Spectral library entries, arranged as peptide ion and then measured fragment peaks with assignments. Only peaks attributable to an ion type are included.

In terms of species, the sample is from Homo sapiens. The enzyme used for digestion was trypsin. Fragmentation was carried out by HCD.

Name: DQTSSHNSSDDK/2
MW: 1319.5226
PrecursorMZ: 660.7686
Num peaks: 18
129.103 62 y1-H2O
130.086 24 y1-NH3
147.113 56 y1
226.083 18 b2-H2O
227.068 20 b2-NH3
244.093 100 b2
262.140 71 y2
345.140 22 b3
539.231 31 y10²⁺
551.226 18 y5
594.744 29 y11-NH3²⁺
651.765 27 p-H2O²⁺
665.279 29 y6
802.339 17 y7
889.376 20 y8
976.406 49 y9
1059.419 35 y10-H2O
1077.438 59 y10
Conf.: 99%

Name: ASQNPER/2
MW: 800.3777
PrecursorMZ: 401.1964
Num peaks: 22
60.045 20 imm(S)
70.066 37 imm(P)
84.045 39 imm(E-H2O)
101.072 86 imm(Q)
102.056 13 imm(E)
112.088 21 imm(R-NH3)
131.082 43 a2
141.067 16 b2-H2O
158.092 11 y1-NH3
159.077 35 b2
175.120 100 y1
198.087 10 internal SQ-H2O
216.098 22 internal SQ
243.108 11 internal QN
269.126 12 b3-H2O
313.157 35 y5-H2O²⁺
383.208 10 y3-H2O
384.190 13 y3-NH3
498.236 12 b5
515.260 74 y4
626.288 17 y5-NH3
643.318 19 y5
Conf.: 95%